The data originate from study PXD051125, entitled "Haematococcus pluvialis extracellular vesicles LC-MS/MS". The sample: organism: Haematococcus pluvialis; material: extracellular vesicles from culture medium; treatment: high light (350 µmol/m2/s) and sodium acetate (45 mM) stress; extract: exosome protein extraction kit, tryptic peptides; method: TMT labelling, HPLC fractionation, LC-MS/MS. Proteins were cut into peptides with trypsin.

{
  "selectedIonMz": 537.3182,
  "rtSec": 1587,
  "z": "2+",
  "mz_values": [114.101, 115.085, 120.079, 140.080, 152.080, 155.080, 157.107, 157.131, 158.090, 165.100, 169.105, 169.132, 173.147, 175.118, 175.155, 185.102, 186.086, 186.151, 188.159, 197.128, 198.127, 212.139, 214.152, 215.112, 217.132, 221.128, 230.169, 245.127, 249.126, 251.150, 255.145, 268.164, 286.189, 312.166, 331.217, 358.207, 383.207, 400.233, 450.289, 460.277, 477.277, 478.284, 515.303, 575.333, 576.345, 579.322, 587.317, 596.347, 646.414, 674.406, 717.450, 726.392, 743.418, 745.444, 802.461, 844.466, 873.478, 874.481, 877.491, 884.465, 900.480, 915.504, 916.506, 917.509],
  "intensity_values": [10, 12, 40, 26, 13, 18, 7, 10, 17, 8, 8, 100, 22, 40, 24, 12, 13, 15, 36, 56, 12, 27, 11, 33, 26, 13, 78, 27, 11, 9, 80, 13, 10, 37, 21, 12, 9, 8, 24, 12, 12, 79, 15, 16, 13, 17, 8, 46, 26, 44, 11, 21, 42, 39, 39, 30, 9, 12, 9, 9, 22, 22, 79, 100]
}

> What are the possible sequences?
#1 [+229.1629]-TFPVAGPR (near certain, 99%)

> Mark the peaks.
175.118 -> y1 +R, 400.233 -> y4 +AGP, 596.347 -> y6 +PV, 743.418 -> y7 +F, 331.217 -> b1 +[+229.1629]-T, 478.284 -> b2 +F, 575.333 -> b3 +P, 674.406 -> b4 +V, 745.444 -> b5 +A, 802.461 -> b6 +G, 157.107 -> y1-H2O, 158.090 -> y1-NH3, 255.145 -> y2-NH3, 312.166 -> y3-NH3, 383.207 -> y4-NH3, 579.322 -> y6-NH3, 726.392 -> y7-NH3, 460.277 -> b2-H2O, 450.289 -> a2, 646.414 -> a4, 717.450 -> a5, 268.164 -> int PVA, 120.079 -> immonium F, 230.169 -> whole tag

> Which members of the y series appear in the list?
y1, y4, y6 and y7.

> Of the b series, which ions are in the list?
b1, b2, b3, b4, b5 and b6.